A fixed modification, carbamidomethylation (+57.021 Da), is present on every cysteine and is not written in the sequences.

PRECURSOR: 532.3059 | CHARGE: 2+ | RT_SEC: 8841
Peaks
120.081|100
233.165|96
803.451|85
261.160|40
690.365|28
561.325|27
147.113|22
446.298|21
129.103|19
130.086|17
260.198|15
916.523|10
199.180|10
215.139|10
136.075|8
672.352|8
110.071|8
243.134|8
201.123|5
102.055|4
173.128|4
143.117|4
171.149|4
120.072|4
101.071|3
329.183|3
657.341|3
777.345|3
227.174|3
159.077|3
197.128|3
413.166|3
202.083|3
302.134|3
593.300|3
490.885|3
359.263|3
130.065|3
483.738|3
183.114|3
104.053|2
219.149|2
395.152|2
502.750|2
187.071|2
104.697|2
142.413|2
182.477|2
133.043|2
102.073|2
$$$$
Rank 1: FLLEN[Deamidated]SVLK
How sure: 99%
Modifications: deamidation on N5; Mass error: +1.1 ppm; Backbone bonds with an ion: 7 of 8; Protein match: Geranylgeranyl transferase type-2 subunit alpha (RABGGTA, Q92696); Residues: 429-437; Taxon: Homo sapiens; Precursor neutral mass: 1062.597 Da; Order not shown by the fragments: F1-L2
Assigned peaks:
147.113,y1
260.198,y2
359.263,y3
446.298,y4
561.325,y5
690.365,y6
803.451,y7
261.160,b2
129.103,y1-H2O
130.086,y1-NH3
215.139,y4-NH3^2
672.352,y6-H2O
233.165,a2
199.180,LL-CO internal
227.174,LL internal
243.134,LE internal
302.134,N[Deamidated]SV internal
102.055,E immonium
120.081,F immonium

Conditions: Species: Homo sapiens. Sample details: material: colorectal tissue, microdissected cells (FFPE); clinical group: adenoma. Enzyme: trypsin. Method used for fragmentation: HCD.